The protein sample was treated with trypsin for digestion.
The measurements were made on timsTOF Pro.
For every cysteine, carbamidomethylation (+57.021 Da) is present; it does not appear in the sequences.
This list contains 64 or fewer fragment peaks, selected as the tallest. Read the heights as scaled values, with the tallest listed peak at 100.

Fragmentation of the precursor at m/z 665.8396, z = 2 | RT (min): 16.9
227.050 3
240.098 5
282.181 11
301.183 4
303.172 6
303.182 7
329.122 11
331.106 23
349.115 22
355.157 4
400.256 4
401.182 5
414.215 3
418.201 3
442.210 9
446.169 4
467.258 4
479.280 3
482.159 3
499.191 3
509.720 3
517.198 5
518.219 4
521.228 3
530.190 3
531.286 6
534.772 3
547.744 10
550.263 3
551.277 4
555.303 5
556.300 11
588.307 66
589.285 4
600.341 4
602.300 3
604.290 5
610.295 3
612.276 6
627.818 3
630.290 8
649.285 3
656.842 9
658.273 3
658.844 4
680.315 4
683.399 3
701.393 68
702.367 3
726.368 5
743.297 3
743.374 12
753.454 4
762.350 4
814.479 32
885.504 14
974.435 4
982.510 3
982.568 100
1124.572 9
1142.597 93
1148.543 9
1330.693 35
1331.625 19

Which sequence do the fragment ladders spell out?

From precursor m/z 665.8396 and charge 2+, the neutral mass comes to 1329.665 Da.

y series (read from the C-terminus; start 19.018, water plus a proton):
y(n) 303.182: +284.164 = a gap (could be Q + R, in either order)
y(n) 418.201: +115.019 = D
y(n) 531.286: +113.085 = L/I
y(n) 588.307: +57.021 = G
y(n) 701.393: +113.086 = L/I
y(n) 814.479: +113.086 = L/I
y(n) 885.504: +71.025 = A
y(n) 982.568: +97.064 = P
y(n) 1142.597: +160.029 = C(+57.02)
The last y ion falls 188.07 short of MH+, which corresponds to a gap (could be G + M, or S + T, in either order)

b ions in order from the N-terminus, measured from a proton (1.007):
b(n) 349.115: +348.108 = an unassigned stretch
b(n) 446.169: +97.054 = P
b(n) 517.198: +71.029 = A
b(n) 630.290: +113.092 = L/I
b(n) 743.374: +113.084 = L/I

Together the steps give (188.07 Da)CPALLGLD(284.164 Da), with each open stretch written as its mass. Leu and Ile weigh the same, so both are written L.

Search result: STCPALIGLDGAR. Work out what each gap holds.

ST accounts for the 188.07 gap (calc. 188.080).
GAR accounts for the 284.164 gap (calc. 284.160).
The whole peptide comes to 1329.671 Da, against 1329.665 measured.

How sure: confident, 99%
Peak annotations:
303.18: y3 +GAR
418.20: y4 +D
531.29: y5 +L
588.31: y6 +G
701.39: y7 +I
814.48: y8 +L
885.50: y9 +A
982.57: y10 +P
1142.60: y11 +C
349.12: b3 +STC
446.17: b4 +P
517.20: b5 +A
630.29: b6 +L
743.37: b7 +I
401.18: y4-NH3
1124.57: y11-H2O
331.11: b3-H2O
499.19: b5-H2O
612.28: b6-H2O
656.84: p-H2O²⁺
282.18: PAL internal
442.21: CPAL internal